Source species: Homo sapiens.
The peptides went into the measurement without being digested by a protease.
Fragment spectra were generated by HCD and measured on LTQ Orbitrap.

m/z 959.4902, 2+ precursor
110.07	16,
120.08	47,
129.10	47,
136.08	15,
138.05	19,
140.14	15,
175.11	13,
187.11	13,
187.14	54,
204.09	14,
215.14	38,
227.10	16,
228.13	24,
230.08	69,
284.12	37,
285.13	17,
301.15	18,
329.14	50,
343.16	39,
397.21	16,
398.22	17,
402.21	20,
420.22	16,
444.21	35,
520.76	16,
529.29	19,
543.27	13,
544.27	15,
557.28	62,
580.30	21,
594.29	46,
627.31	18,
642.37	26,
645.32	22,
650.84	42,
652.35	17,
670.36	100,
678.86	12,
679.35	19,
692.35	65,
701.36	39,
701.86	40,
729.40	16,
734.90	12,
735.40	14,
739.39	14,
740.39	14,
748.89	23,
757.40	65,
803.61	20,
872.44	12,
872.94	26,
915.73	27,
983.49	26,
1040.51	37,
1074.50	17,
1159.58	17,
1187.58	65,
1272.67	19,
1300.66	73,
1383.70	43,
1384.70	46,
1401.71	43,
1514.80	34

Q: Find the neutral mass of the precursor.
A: Evaluating 2 × (m/z − 1.00728) gives 1916.966 Da.

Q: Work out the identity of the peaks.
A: 175.11: y2, 420.22: b4, 557.28: b5, 670.36: b6, 757.40: b7, 983.49: b9, 1040.51: b10, 520.76: b10^2, 1187.58: b11, 594.29: b11^2, 1300.66: b12, 650.84: b12^2, 1401.71: b13, 701.36: b13^2, 1514.80: b14, 872.44: b16^2, 402.21: b4-H2O, 652.35: b6-H2O, 739.39: b7-H2O, 1383.70: b13-H2O, 1384.70: b13-NH3, 692.35: b13-H2O^2, 748.89: b14-H2O^2, 529.29: a5, 642.37: a6, 729.40: a7, 1159.58: a11, 1272.67: a12, 187.14: int LT-CO, 215.14: int LT, 227.10: int PE, 228.13: int IN, 230.08: int ND, 284.12: int PEG, 285.13: int FH, 329.14: int NDV, 343.16: int IND, 398.22: int FHI, 444.21: int TIND, 544.27: int PEGFL, 645.32: int PEGFLT, 110.07: H immonium, 120.08: F immonium, 701.86: b13^2 M+1, 872.94: b16^2 M+1

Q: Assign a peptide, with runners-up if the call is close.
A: SGKFHISPEGFLTINDVG
Confidence: very strong

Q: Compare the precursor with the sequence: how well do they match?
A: Using the theoretical m/z of 959.4889, one obtains an error of +1.4 ppm.

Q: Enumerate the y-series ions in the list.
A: y2.

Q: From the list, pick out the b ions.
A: b4, b5, b6, b7, b9, b10, b11, b12, b13, b14 and b16.